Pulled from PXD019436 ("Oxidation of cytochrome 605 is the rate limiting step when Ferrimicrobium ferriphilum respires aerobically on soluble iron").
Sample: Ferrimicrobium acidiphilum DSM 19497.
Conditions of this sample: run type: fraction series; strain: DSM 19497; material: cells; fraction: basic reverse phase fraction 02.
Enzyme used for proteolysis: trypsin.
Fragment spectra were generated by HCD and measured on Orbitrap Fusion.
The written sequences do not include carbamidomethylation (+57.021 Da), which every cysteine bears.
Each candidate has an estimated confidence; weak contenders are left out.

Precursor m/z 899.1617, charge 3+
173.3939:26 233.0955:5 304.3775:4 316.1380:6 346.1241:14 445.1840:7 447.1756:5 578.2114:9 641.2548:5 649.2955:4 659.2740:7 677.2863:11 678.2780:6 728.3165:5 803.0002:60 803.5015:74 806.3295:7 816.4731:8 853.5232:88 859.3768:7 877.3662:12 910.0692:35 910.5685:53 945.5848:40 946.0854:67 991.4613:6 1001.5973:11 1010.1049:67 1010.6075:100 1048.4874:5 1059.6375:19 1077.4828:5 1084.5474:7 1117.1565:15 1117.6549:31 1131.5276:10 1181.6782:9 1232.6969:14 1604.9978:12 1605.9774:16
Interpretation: MTTQ(deam)DVEAITPQSLINIRPVVAAVK (probable, 90%)
Molecular formula: C118H203N31O38S
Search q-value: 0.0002
Protein match: DNA-directed RNA polymerase subunit beta (rpoB, A0A0D8FWV3)
Protein positions: 369-393
Taxon: Ferrimicrobium acidiphilum
Neutral mass: 2694.463 Da
Ions assigned:
b2: 233.0955
b3-H2O: 316.1380
int(TQ(deam)D): 346.1241
b4-H2O: 445.1840
int(TTQ(deam)D): 447.1756
b5: 578.2114
b6-H2O: 659.2740
b6: 677.2863
y15++: 803.0002
y15++ isotope: 803.5015
b7: 806.3295
y16++: 853.5232
b8: 877.3662
y17++: 910.0692
y17++ isotope: 910.5685
y18++: 945.5848
y18++ isotope: 946.0854
y19-NH3++: 1001.5973
y19++: 1010.1049
y19++ isotope: 1010.6075
y20++: 1059.6375
y21++: 1117.1565
y21++ isotope: 1117.6549
y22++: 1181.6782
y15: 1604.9978